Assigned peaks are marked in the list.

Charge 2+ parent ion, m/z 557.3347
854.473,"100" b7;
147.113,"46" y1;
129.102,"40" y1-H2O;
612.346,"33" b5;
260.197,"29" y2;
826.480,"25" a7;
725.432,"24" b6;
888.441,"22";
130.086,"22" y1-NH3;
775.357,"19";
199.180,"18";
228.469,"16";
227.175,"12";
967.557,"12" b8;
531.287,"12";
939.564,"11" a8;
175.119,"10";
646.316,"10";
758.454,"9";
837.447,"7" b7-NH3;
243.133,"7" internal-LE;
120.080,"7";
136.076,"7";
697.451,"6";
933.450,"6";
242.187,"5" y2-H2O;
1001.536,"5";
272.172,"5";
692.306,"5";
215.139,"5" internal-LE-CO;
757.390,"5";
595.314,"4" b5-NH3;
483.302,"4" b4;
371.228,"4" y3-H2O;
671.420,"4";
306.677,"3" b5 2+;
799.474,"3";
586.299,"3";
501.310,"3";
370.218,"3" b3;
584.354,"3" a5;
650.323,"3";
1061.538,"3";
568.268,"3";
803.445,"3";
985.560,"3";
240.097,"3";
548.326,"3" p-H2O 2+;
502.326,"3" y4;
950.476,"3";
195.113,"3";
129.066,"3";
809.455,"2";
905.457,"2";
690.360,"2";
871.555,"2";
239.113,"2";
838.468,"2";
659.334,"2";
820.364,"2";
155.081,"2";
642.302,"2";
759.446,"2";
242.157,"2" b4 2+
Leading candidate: RNVLELEIK
Chance of being right: 0.99
PTMs: none; Precursor error: -0.5 ppm; Bonds covered: 6 of 8; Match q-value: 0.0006; From protein: Transcription initiation factor TFIID subunit 2 (TAF2, Q6P1X5); Protein's organism: Homo sapiens; Observed mass: 1112.655 Da; Order not shown by the fragments: R1-V3

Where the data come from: Sample from Homo sapiens. Nuclear extracts (5 mg) immunoprecipitated with mNeonGreen-Trap magnetic agarose beads, on-bead trypsin/LysC digestion, C18 StageTip desalting; label-free nanoLC-MS/MS on Orbitrap Exploris 480. The sample: strain: HEK-293T; material: nuclear extract; extract: mNeonGreen-Trap immunoprecipitation. Cleaved with trypsin. The peptide ions were fragmented by HCD; the mass spectrometer was Orbitrap Exploris 480.